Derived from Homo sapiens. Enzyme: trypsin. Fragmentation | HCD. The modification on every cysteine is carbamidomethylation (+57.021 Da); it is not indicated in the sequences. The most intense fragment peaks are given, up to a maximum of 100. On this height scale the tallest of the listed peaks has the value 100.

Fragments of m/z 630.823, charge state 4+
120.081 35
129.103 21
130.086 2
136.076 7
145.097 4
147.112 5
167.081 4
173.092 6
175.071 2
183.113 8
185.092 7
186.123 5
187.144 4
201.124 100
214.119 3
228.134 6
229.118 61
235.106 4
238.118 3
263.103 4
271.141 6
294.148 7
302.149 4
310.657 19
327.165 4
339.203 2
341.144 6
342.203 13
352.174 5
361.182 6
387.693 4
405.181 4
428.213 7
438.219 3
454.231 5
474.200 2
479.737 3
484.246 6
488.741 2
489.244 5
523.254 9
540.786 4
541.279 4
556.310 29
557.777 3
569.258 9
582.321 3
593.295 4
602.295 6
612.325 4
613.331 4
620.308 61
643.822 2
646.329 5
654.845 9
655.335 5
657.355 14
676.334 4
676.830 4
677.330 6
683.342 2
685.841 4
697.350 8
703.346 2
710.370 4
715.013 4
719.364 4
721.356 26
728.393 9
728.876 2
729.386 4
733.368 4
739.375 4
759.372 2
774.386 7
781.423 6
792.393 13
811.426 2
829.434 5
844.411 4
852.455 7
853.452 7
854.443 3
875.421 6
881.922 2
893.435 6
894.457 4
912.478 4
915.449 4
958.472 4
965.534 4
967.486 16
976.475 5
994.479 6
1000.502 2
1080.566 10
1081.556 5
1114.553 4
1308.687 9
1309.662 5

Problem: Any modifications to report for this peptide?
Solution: Yes. Modification entry: oxidation on M22.

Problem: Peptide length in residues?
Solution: It contains 23 residues.

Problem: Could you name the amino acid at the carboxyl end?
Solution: Lysine (K)

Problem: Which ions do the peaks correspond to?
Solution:
147.11 y1
294.15 y2
523.25 y4
620.31 y5
310.66 y5++
721.36 y6
361.18 y6++
792.39 y7
893.44 y8
994.48 y9
229.12 b2
342.20 b3
965.53 b9
1080.57 b10
540.79 b10++
1308.69 b12
654.85 b12++
129.10 y1-H2O
130.09 y1-NH3
405.18 y3-NH3
556.31 y5-CH4SO
602.30 y5-H2O
302.15 y5-NH3++
657.36 y6-CH4SO
703.35 y6-H2O
352.17 y6-H2O++
728.39 y7-CH4SO
774.39 y7-H2O
387.69 y7-H2O++
875.42 y8-H2O
438.22 y8-H2O++
976.48 y9-H2O
488.74 y9-H2O++
881.92 y16-H2O++
646.33 b12-NH3++
719.36 b13-H2O++
201.12 a2
145.10 internal AT-CO
173.09 internal AT
228.13 internal LN
235.11 internal DF-CO
263.10 internal DF
271.14 internal NGV
327.17 internal PTQ
341.14 internal PQD
428.21 internal TPTQ
454.23 internal PQDI
474.20 internal PTQM(ox)
569.26 internal PQDID
120.08 F immonium

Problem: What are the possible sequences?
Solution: DLLNGVKPQDIDFATTATPTQM(ox)K, secure, 99%

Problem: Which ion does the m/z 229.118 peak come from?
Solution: m/z 229.118 is identified as b2, representing the first 2 residues (DL), charge 1+.

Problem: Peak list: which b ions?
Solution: b2, b3, b9, b10 and b12.

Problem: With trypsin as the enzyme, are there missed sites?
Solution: None.